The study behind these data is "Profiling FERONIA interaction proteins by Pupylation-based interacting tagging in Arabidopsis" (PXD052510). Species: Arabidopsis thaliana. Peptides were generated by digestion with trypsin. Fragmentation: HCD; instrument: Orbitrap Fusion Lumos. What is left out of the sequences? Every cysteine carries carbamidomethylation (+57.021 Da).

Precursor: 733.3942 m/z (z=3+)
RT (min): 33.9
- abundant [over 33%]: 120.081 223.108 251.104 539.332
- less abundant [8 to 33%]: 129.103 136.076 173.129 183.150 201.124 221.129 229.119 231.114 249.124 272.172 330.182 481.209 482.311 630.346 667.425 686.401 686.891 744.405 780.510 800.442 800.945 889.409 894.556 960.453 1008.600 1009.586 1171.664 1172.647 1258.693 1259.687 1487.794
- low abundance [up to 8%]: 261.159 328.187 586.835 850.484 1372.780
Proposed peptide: SYFTVLDLSYN(deam)NLKGPIPR
Match probability: 95%
Chemical formula: C102H156N24O30
Calculated monoisotopic mass: 2197.1419 Da
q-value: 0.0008
Observed mass: 2197.161 Da
Fragment ions: imm. F (120.081), imm. Y (136.076), int. TV-CO (173.129), int. TV (201.124), int. FT-CO (221.129), a2+ (223.108), int. LD (229.119), int. FT-H2O (231.114), int. FT (249.124), b2+ (251.104), y2+ (272.172), int. VLD (328.187), b4-H2O+ (481.209), y4+ (482.311), y5+ (539.332), y10++ (586.835), y11++ (630.346), y6+ (667.425), y12++ (686.891), y13++ (744.405), y7+ (780.510), y14++ (800.945), y15++ (850.484), y8+ (894.556), y9+ (1009.586), y10+ (1172.647), y11+ (1259.687), y12+ (1372.780), y13+ (1487.794)